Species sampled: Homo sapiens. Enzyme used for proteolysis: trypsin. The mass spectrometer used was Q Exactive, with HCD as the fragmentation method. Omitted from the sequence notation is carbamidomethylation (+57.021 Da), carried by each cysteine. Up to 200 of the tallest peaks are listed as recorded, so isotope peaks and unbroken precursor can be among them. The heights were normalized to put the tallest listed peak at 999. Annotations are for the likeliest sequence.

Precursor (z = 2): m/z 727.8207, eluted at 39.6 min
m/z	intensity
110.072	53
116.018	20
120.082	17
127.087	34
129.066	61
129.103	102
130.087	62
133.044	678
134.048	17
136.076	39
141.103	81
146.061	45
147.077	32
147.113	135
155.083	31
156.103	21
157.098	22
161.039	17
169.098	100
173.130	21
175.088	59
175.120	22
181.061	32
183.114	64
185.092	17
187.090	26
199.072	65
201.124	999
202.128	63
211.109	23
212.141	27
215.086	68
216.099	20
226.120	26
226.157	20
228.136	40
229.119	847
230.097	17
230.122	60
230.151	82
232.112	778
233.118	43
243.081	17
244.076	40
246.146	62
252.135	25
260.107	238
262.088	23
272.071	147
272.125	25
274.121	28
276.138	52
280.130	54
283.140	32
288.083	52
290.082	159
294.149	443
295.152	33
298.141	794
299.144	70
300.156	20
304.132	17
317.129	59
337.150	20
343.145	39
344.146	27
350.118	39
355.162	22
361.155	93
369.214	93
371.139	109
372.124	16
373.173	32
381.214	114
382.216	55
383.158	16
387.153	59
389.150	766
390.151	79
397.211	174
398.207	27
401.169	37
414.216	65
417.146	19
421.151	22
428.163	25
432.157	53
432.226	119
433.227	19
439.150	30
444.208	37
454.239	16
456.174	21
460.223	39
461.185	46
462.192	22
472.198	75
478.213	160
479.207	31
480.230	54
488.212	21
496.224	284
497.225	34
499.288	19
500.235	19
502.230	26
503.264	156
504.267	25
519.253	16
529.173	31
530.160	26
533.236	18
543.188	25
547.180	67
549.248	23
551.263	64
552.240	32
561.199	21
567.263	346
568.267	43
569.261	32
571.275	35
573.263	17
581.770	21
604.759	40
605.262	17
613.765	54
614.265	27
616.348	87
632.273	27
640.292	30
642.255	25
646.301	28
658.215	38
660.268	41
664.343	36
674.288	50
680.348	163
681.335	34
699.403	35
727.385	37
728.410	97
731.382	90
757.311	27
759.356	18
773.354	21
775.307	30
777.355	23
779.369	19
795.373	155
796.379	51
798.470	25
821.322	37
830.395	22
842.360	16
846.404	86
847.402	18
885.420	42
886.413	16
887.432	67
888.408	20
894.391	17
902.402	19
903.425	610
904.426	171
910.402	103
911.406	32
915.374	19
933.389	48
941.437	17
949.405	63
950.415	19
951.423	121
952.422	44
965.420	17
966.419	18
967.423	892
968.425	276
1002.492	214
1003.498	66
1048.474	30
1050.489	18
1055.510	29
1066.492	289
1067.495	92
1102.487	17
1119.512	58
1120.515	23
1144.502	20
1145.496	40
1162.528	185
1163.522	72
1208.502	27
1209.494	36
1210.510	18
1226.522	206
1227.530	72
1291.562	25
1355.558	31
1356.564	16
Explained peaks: 147.113 y1 +K; 294.149 y2 +M(ox); 496.224 y3 +W(ox); 567.263 y4 +A; 680.348 y5 +I; 795.373 y6 +D; 910.402 y7 +D; 967.423 y8 +G; 1066.492 y9 +V; 1226.522 y10 +C; 613.765 y10^2; 1355.558 y11 +E; 229.119 b2 +VE; 389.150 b3 +C; 660.268 b6 +VGD; 129.103 y1-H2O; 130.087 y1-NH3; 230.151 y2-CH4SO; 276.138 y2-H2O; 432.226 y3-CH4SO; 478.213 y3-H2O; 503.264 y4-CH4SO; 549.248 y4-H2O; 616.348 y5-CH4SO; 846.404 y7-CH4SO; 903.425 y8-CH4SO; 949.405 y8-H2O; 1002.492 y9-CH4SO; 1048.474 y9-H2O; 1162.528 y10-CH4SO; 1208.502 y10-H2O; 1209.494 y10-NH3; 581.770 y10-CH4SO^2; 604.759 y10-H2O^2; 1291.562 y11-CH4SO; 211.109 b2-H2O; 371.139 b3-H2O; 642.255 b6-H2O; 201.124 a2; 361.155 a3; 632.273 a6; 157.098 internal VG; 232.112 internal CV-CO; 260.107 internal CV; 262.088 internal EC-CO; 272.071 internal EC-H2O; 272.125 internal VGD; 274.121 internal AW(ox); 288.083 internal GDD; 290.082 internal EC; 300.156 internal DIA; 317.129 internal CVG; 344.146 internal DDI; 350.118 internal W(ox)M(ox); 387.153 internal VGDD; 401.169 internal GDDI; 432.157 internal CVGD; 502.230 internal DIAW(ox); 133.044 imm(C(cam)); 134.048 imm(C(cam)) iso1; 202.128 a2 iso1; 230.122 b2 iso1; 233.118 internal CV-CO iso1; 295.152 y2 iso1; 390.151 b3 iso1; 433.227 y3-CH4SO iso1; 497.225 y3 iso1; 504.267 y4-CH4SO iso1; 568.267 y4 iso1; 605.262 y10-H2O^2 iso1; 614.265 y10^2 iso1; 796.379 y6 iso1; 847.402 y7-CH4SO iso1; 904.426 y8-CH4SO iso1; 911.406 y7 iso1; 950.415 y8-H2O iso1; 968.425 y8 iso1; 1003.498 y9-CH4SO iso1; 1067.495 y9 iso1; 1163.522 y10-CH4SO iso1; 1227.530 y10 iso1; 1356.564 y11 iso1
Candidates:
1. VECVGDDIAW(ox)M(ox)K, probability 75%
Observed mass: 1453.627 Da